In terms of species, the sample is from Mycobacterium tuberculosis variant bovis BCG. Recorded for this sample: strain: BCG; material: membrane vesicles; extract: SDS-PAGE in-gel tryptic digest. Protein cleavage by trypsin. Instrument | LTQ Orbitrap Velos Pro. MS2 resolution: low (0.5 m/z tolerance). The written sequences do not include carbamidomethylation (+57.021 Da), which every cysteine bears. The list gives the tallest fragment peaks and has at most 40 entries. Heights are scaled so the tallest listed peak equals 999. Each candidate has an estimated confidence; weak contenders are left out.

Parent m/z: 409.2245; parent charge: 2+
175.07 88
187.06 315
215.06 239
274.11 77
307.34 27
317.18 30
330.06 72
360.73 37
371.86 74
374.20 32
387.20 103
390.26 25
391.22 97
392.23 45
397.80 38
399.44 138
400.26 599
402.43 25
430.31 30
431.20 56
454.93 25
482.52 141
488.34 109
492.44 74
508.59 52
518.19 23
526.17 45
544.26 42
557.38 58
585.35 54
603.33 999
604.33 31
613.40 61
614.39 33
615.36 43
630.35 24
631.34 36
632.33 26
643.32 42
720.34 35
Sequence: DVDTIVR, 0.99
Mods: none
Mass error: +0.4 ppm
Intensity explained: 71%
Bonds covered: 5 of 6
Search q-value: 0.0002
Organism: Mycobacterium tuberculosis
Order not shown by the fragments: D1-V2
Fragment matches: 175.07 (y1); 274.11 (y2); 387.20 (y3); 488.34 (y4); 603.33 (y5); 215.06 (b2); 330.06 (b3); 431.20 (b4); 544.26 (b5); 643.32 (b6); 585.35 (y5-H2O); 526.17 (b5-H2O); 187.06 (a2); 615.36 (a6); 400.26 (precursor-H2O++); 604.33 (y5 isotope)